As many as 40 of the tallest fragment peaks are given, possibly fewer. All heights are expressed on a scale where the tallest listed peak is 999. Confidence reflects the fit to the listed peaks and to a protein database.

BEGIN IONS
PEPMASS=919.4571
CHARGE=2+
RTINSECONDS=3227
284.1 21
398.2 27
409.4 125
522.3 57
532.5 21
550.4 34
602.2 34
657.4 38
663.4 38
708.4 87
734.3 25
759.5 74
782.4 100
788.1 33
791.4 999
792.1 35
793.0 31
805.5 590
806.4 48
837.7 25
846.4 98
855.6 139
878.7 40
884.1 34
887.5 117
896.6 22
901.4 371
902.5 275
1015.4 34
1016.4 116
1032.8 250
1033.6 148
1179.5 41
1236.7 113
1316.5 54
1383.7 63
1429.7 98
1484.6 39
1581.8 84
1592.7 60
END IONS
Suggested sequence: AGQPTM(ox)GFLNPWLYAR
How sure: 99%
PTMs: oxidation on M6; Precursor error: +0.8 ppm; Matched intensity: 80%; Backbone bonds with an ion: 13 of 15; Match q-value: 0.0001; Order taken from the database: L9-N10, A15-R16
Peak labels:
y3: 409.4
y4: 522.3
b6: 602.2
y5: 708.4
y13-H2O^2: 782.4
y13^2: 791.4
y6: 805.5
y14-H2O^2: 846.4
y14^2: 855.6
y15^2: 884.1
y7-H2O or b9-H2O: 901.4
b10-NH3: 1016.4
y8: 1032.8
b10: 1033.6
y9: 1179.5
y10: 1236.7
b12: 1316.5
y11: 1383.7
b13: 1429.7
y12: 1484.6
y13: 1581.8
b14: 1592.7

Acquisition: Organism(s): Verticillium longisporum. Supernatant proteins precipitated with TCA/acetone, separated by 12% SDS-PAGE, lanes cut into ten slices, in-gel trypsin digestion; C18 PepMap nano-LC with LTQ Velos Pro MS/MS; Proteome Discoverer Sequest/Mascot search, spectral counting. Experimental condition: strain: Vl43; material: culture supernatant (exoproteome); medium: simulated xylem medium; time: 4 days in test medium after 4 days pre-culture. The proteins were cleaved with trypsin. Fragment spectra were generated by CID and measured on LTQ Orbitrap Velos. The fragment scans are low resolution (about ±0.5 m/z).